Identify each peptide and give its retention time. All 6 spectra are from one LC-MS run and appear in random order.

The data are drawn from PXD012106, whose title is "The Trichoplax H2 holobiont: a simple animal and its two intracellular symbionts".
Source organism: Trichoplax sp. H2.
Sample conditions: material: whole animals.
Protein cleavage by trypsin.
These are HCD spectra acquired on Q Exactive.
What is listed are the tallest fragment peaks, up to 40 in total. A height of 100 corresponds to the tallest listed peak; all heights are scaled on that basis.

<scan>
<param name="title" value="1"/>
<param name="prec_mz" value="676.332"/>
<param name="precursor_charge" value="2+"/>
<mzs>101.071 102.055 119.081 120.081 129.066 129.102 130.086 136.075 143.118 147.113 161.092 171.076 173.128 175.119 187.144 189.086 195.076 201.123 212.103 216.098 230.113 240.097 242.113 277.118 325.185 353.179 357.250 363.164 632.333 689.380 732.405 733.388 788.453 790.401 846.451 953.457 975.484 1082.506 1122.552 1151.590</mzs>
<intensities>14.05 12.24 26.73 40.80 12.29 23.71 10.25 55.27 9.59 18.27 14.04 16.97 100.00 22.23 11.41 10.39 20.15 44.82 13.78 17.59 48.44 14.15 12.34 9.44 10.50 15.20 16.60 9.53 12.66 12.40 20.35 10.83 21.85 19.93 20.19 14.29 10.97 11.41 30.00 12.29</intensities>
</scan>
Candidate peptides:
1. TQFENPIAEFR - strong
Ion assignments: 101.071 immonium Q | 102.055 immonium E | 120.081 immonium F | 175.119 y(1) | 212.103 b(2)-H2O | 230.113 b(2) | 325.185 internal NPI | 732.405 y(6) | 846.451 y(7) | 975.484 y(8) | 1122.552 y(9)
RT: 215.2 min

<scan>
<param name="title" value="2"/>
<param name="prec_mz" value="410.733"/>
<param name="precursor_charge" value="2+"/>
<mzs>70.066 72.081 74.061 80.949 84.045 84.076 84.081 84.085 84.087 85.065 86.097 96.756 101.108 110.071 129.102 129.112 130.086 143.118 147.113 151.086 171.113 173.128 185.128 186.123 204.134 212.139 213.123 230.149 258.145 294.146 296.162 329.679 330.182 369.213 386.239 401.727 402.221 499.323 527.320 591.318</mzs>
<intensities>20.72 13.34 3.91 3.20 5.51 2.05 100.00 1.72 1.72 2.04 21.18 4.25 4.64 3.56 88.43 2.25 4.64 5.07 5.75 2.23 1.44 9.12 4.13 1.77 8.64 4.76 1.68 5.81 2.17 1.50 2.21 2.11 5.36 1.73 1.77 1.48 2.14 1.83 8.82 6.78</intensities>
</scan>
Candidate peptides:
1. KTPSLM(+15.99)K - strong
Ion assignments: 70.066 immonium P | 74.061 immonium T | 84.081 immonium K-NH3 | 86.097 immonium L/I | 101.108 a(1) | 129.102 y(1)-H2O | 130.086 y(1)-NH3 | 147.113 y(1) | 212.139 b(2)-H2O | 213.123 b(2)-NH3 | 230.149 b(2) | 294.146 y(2) | 296.162 y(5)++ | 401.727 precursor-H2O++ | 402.221 precursor-NH3++ | 499.323 a(5) | 527.320 b(5) | 591.318 y(5)
RT: 37.8 min

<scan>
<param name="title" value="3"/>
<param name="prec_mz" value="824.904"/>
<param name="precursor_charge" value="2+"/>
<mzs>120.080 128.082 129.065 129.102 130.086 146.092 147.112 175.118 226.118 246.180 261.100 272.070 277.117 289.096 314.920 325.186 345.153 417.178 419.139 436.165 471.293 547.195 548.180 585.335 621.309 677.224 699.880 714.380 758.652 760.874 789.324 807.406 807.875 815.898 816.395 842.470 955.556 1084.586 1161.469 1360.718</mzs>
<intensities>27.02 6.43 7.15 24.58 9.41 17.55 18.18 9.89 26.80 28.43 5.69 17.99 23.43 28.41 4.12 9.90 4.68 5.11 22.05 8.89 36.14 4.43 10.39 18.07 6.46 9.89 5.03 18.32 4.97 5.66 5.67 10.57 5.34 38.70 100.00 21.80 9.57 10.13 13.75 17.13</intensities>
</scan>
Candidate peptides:
1. QC(+57.02)FEELKENPQVK - very strong
Ion assignments: 120.080 immonium F | 129.102 y(1)-H2O | 130.086 y(1)-NH3 | 147.112 y(1) | 226.118 internal PQ | 246.180 y(2) | 261.100 a(2) | 272.070 b(2)-NH3 | 277.117 internal FE | 289.096 b(2) | 325.186 internal PQV | 419.139 b(3)-NH3 | 436.165 b(3) | 471.293 y(4) | 547.195 b(4)-H2O | 548.180 b(4)-NH3 | 585.335 y(5) | 677.224 b(5)-NH3 | 714.380 y(6) | 760.874 y(12)++ | 789.324 b(6)-H2O | 815.898 precursor-H2O++ | 816.395 precursor-NH3++ | 842.470 y(7) | 955.556 y(8) | 1084.586 y(9) | 1360.718 y(11)
RT: 91.3 min

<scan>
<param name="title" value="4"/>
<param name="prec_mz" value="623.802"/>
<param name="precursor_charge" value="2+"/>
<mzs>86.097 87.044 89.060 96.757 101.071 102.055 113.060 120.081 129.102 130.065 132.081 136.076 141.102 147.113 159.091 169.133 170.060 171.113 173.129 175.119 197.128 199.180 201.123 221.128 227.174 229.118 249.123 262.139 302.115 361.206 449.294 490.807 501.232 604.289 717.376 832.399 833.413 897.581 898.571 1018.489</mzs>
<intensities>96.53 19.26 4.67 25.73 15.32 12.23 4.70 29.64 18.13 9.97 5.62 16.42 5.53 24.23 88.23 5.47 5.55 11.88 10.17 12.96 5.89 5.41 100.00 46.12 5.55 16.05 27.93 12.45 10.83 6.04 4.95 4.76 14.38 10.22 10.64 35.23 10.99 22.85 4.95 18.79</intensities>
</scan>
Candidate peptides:
1. DLWDLNEVDK - very strong
Ion assignments: 86.097 immonium L/I | 102.055 immonium E | 129.102 y(1)-H2O | 147.113 y(1) | 159.091 immonium W | 201.123 a(2) | 229.118 b(2) | 262.139 y(2) | 302.115 internal WD | 361.206 y(3) | 501.232 y(8)-NH3++ | 604.289 y(5) | 717.376 y(6) | 832.399 y(7) | 1018.489 y(8)
RT: 250.3 min

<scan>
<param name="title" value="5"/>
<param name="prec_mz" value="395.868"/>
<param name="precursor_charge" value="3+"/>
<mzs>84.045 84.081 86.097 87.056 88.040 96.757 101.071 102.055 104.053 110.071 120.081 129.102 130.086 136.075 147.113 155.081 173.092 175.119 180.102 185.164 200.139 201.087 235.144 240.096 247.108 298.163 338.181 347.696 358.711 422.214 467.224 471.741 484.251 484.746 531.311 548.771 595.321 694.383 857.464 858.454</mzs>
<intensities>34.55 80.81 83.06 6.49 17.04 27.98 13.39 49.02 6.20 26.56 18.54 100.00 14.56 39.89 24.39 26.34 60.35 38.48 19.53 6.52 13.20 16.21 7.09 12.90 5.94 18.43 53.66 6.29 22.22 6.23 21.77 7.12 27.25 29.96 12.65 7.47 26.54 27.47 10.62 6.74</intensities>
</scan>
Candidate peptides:
1. AEQYVKEYR - very strong
Ion assignments: 84.045 immonium E-H2O | 84.081 immonium K-NH3 | 101.071 immonium Q | 102.055 immonium E | 136.075 immonium Y | 173.092 a(2) | 175.119 y(1) | 201.087 b(2) | 298.163 y(4)++ | 338.181 y(2) | 347.696 y(5)++ | 467.224 y(3) | 484.251 y(7)-H2O++ | 484.746 y(7)-NH3++ | 548.771 y(8)-H2O++ | 595.321 y(4) | 694.383 y(5)
RT: 48.5 min

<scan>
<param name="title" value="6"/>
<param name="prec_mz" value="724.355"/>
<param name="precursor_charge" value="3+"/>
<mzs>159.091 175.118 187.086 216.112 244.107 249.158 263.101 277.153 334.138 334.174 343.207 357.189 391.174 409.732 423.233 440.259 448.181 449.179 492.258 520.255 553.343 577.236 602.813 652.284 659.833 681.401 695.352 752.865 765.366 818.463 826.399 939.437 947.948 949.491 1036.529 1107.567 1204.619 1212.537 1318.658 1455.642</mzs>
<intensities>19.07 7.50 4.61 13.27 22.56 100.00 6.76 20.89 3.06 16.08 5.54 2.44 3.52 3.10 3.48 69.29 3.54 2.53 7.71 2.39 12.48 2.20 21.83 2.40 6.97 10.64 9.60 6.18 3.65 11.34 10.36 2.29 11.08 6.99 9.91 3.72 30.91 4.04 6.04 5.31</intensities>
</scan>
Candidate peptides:
1. YIGWFDANPASMHQLPPAR - very strong
Ion assignments: 159.091 immonium W | 175.118 y(1) | 216.112 internal GW-CO | 244.107 internal GW | 249.158 a(2) | 263.101 internal FD | 277.153 b(2) | 334.138 internal FDA | 334.174 b(3) | 343.207 y(3) | 357.189 internal IGW | 391.174 internal GWF | 409.732 y(7)++ | 423.233 y(4)-NH3 | 440.259 y(4) | 448.181 internal FDAN | 449.179 internal WFD | 492.258 a(4) | 520.255 b(4) | 553.343 y(5) | 602.813 y(11)++ | 652.284 internal PASMHQ | 659.833 y(12)++ | 681.401 y(6) | 695.352 y(13)++ | 752.865 y(14)++ | 818.463 y(7) | 826.399 y(15)++ | 939.437 y(17)-NH3++ | 947.948 y(17)++ | 949.491 y(8) | 1036.529 y(9) | 1107.567 y(10) | 1204.619 y(11) | 1318.658 y(12)
RT: 394.7 min